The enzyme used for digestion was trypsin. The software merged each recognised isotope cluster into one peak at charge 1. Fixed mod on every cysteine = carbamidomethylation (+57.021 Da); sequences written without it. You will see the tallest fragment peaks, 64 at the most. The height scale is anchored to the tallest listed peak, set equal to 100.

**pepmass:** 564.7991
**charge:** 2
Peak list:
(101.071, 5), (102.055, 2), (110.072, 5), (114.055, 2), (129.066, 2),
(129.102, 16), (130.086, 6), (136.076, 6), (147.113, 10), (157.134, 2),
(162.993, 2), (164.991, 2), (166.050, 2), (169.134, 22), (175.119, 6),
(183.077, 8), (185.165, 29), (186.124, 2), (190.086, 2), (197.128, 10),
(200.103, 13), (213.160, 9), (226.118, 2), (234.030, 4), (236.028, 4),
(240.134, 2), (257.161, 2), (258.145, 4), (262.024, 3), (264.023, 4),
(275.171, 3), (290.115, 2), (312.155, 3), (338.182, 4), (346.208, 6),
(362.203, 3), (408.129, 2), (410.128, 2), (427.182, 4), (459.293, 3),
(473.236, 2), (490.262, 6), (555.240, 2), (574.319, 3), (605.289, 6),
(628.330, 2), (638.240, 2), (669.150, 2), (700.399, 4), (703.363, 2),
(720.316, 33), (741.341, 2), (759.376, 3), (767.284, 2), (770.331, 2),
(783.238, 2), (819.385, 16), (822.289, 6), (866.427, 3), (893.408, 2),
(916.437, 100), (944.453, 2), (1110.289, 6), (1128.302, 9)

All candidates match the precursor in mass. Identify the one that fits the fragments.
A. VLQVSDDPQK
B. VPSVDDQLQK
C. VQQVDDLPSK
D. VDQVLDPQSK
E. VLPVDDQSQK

E fits best.

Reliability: confident, 99%
Identified fragments: 916.437 is y8, 720.316 is y6, 185.165 is a2, 169.134 is int PV-CO, 129.102 is y1-H2O, 819.385 is y7, 197.128 is int PV, 147.113 is y1, 213.160 is b2, 130.086 is y1-NH3, 490.262 is y4, 605.289 is y5, 101.071 is Imm-Q, 427.182 is int PVDD, 258.145 is y2-NH3, 312.155 is int PVD, 275.171 is y2, 362.203 is y3, 555.240 is int PVDDQ, 257.161 is y2-H2O, 473.236 is y4-NH3